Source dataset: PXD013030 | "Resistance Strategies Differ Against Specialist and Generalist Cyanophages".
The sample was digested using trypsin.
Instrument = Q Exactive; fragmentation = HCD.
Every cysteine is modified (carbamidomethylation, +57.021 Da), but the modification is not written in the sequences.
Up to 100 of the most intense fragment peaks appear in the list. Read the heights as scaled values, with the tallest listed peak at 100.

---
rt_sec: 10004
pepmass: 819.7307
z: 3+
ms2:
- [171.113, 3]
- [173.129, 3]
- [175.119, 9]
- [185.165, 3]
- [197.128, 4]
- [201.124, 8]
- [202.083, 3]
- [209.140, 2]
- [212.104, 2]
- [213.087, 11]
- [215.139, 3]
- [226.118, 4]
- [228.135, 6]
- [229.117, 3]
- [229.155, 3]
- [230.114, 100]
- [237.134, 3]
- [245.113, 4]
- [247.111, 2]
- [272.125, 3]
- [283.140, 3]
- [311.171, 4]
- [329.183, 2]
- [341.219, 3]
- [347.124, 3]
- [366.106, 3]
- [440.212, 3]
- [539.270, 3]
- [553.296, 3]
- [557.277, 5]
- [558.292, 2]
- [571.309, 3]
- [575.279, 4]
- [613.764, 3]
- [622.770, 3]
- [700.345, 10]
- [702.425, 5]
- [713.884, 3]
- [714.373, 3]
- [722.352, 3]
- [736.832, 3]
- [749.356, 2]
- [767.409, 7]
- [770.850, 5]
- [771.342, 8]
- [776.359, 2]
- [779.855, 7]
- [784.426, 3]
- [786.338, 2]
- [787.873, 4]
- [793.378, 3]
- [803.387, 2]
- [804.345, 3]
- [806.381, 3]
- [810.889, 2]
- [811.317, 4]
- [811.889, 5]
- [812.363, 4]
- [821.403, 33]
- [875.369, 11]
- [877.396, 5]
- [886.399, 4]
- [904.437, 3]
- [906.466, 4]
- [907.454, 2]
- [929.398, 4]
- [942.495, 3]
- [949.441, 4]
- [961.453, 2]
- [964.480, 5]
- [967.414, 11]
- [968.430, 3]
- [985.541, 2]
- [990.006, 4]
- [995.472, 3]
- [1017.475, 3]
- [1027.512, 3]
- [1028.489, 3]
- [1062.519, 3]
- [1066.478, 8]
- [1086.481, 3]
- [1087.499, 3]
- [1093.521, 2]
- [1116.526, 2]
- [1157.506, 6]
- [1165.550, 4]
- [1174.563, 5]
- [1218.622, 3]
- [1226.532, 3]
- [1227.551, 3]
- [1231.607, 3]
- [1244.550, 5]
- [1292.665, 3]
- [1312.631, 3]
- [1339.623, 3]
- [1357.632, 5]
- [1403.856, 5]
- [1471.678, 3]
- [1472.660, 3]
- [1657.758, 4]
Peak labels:
mz,ion
230.11,y2
1093.52,y21(2+)
272.13,b3
804.35,b7
875.37,b8
1086.48,b10
1157.51,b11
1244.55,b12
622.77,b12(2+)
1357.63,b13
1471.68,b14
779.86,b15(2+)
1657.76,b16
886.40,b18(2+)
212.10,y2-H2O
213.09,y2-NH3
786.34,b7-H2O
1226.53,b12-H2O
613.76,b12-H2O(2+)
1339.62,b13-H2O
770.85,b15-H2O(2+)
771.34,b15-NH3(2+)
877.40,b18-H2O(2+)
228.14,GGI internal
283.14,APN internal
341.22,GGII internal
Suggested sequence: AAEYMTHAPNASLNSVGGIITEPN (prob. 0.50); AAEYMTHAPNASINSVGGIITEPN (prob. 0.50)
Measured neutral mass: 2456.170 Da